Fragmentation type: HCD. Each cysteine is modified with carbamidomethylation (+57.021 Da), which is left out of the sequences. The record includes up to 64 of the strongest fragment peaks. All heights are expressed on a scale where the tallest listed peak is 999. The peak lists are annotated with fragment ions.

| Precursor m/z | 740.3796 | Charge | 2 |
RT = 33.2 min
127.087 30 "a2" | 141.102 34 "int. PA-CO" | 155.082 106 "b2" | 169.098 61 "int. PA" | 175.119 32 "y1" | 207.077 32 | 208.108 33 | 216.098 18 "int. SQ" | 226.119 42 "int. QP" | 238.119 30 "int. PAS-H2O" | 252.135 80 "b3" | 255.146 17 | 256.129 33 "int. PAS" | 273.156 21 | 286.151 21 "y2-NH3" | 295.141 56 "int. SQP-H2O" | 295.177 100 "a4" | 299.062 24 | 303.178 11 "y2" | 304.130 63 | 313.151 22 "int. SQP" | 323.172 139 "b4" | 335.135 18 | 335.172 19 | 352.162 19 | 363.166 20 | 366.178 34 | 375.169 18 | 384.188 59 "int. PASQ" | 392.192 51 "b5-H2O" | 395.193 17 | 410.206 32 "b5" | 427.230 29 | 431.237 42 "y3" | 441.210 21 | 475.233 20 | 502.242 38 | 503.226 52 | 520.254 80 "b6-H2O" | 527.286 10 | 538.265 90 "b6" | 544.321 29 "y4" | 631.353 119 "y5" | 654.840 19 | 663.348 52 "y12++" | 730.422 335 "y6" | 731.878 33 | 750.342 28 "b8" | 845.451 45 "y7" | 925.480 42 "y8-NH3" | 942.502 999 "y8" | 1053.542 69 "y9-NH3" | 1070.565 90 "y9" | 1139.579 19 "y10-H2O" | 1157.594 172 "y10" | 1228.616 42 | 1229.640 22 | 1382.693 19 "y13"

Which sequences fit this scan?
1. PGPASQPDVSLQQR (99%)

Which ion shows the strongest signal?
The peak at m/z 942.502 is y8: the last 8 residues (PDVSLQQR), charge 1+.

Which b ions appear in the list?
b2, b3, b4, b5, b6 and b8.